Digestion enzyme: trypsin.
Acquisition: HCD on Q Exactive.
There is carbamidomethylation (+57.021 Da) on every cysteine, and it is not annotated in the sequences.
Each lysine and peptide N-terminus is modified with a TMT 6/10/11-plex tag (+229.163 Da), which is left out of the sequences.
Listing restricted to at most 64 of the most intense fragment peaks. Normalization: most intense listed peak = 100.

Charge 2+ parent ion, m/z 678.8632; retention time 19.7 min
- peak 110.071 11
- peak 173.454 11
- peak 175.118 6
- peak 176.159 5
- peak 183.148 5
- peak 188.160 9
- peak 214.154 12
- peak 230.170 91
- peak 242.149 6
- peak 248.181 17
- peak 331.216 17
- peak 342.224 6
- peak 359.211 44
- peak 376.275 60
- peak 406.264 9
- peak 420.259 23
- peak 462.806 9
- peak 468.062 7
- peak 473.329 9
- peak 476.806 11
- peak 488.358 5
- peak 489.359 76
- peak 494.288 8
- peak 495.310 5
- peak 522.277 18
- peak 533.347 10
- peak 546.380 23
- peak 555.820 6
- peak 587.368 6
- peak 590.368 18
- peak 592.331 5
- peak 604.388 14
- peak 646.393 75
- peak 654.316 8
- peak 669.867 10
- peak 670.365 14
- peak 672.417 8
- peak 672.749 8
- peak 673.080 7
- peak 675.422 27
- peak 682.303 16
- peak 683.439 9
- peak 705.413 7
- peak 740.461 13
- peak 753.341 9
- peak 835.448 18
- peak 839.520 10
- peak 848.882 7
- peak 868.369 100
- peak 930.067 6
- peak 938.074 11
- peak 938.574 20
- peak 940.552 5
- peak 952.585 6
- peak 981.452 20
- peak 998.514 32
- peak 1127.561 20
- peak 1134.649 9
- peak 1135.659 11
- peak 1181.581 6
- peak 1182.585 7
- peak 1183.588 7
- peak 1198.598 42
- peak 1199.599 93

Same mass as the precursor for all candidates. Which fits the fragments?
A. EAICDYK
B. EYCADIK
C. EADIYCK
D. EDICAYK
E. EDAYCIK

Candidate B, EYCADIK.

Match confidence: firm
Peak identities:
ion	m/z
tag ion	230.170
a1	331.216
b1	359.211
y1	376.275
y2	489.359
b2	522.277
y3	604.388
a3	654.316
y4	675.422
b3	682.303
b4	753.341
y5	835.448
b5	868.369
b6	981.452
y6	998.514